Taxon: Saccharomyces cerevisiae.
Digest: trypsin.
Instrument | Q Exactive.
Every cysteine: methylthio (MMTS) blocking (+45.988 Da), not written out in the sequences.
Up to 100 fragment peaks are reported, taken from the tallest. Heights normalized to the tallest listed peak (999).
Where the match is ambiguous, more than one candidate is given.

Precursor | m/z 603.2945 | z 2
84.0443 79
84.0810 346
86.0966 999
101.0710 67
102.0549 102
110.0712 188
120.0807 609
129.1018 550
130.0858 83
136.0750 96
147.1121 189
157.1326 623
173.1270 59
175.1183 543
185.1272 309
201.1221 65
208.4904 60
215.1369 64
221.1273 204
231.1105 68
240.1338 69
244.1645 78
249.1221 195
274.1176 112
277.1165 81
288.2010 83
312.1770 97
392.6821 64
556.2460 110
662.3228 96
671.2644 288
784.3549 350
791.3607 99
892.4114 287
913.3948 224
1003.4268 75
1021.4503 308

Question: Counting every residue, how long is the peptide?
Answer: Residues: 10.

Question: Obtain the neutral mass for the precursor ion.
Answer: That works out to 1204.574 Da: (m/z − 1.00728) × 2.

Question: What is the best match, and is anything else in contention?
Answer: ALETENMEIR, 0.99

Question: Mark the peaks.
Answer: 84.04 -> E-H2O immonium | 86.10 -> L/I immonium | 102.05 -> E immonium | 157.13 -> a2 | 175.12 -> y1 | 185.13 -> b2 | 288.20 -> y2 | 662.32 -> y5 | 791.36 -> y6 | 892.41 -> y7 | 1021.45 -> y8

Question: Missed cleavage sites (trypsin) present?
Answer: No.

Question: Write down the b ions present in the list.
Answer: b2.